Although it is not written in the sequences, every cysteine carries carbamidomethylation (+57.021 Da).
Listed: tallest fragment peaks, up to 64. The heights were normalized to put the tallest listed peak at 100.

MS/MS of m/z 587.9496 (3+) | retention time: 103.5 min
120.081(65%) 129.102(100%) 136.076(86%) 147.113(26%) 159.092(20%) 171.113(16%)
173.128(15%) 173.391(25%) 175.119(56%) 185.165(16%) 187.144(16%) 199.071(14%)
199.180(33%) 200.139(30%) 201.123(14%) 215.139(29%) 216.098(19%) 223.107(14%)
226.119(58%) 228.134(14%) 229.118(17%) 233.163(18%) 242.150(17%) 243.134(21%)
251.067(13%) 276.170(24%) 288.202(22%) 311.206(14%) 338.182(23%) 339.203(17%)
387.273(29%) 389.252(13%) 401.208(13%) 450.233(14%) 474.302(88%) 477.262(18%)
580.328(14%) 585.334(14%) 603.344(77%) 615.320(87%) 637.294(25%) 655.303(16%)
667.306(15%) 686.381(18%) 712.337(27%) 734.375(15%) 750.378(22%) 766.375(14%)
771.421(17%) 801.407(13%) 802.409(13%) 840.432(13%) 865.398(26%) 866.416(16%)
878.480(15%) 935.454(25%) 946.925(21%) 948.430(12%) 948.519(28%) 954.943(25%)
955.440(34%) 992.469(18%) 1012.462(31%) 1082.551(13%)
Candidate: FKLEESYDM[Oxidation]ESVLR (confidence 99%)
Mass error: -1.2 ppm
Matched intensity: 36%
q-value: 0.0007
Precursor neutral mass: 1760.827 Da
Order taken from the database: F1-K2, E4-S6
Labelled peaks:
120.081(65%)[immonium F] 129.102(100%)[unknown] 136.076(86%)[immonium Y] 147.113(26%)[unknown] 159.092(20%)[unknown] 171.113(16%)[unknown]
173.128(15%)[unknown] 173.391(25%)[unknown] 175.119(56%)[y1+] 185.165(16%)[unknown] 187.144(16%)[unknown] 199.071(14%)[unknown]
199.180(33%)[unknown] 200.139(30%)[unknown] 201.123(14%)[unknown] 215.139(29%)[unknown] 216.098(19%)[unknown] 223.107(14%)[unknown]
226.119(58%)[unknown] 228.134(14%)[unknown] 229.118(17%)[unknown] 233.163(18%)[unknown] 242.150(17%)[unknown] 243.134(21%)[unknown]
251.067(13%)[unknown] 276.170(24%)[b2+] 288.202(22%)[y2+] 311.206(14%)[unknown] 338.182(23%)[unknown] 339.203(17%)[unknown]
387.273(29%)[y3+] 389.252(13%)[b3+] 401.208(13%)[unknown] 450.233(14%)[unknown] 474.302(88%)[y4+] 477.262(18%)[unknown]
580.328(14%)[unknown] 585.334(14%)[y5-H2O+] 603.344(77%)[y5+] 615.320(87%)[unknown] 637.294(25%)[unknown] 655.303(16%)[unknown]
667.306(15%)[unknown] 686.381(18%)[y6-CH4SO+] 712.337(27%)[unknown] 734.375(15%)[b6+] 750.378(22%)[y6+] 766.375(14%)[unknown]
771.421(17%)[unknown] 801.407(13%)[y7-CH4SO+] 802.409(13%)[y7-CH4SO+ M+1] 840.432(13%)[unknown] 865.398(26%)[y7+] 866.416(16%)[unknown]
878.480(15%)[unknown] 935.454(25%)[unknown] 946.925(21%)[unknown] 948.430(12%)[unknown] 948.519(28%)[unknown] 954.943(25%)[unknown]
955.440(34%)[unknown] 992.469(18%)[unknown] 1012.462(31%)[b8+] 1082.551(13%)[unknown]

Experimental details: The sample: organism: human gut microbiota; material: fecal microbes (stool). Protein digestion was performed with trypsin. Fragmentation by HCD; spectra measured on Orbitrap Fusion.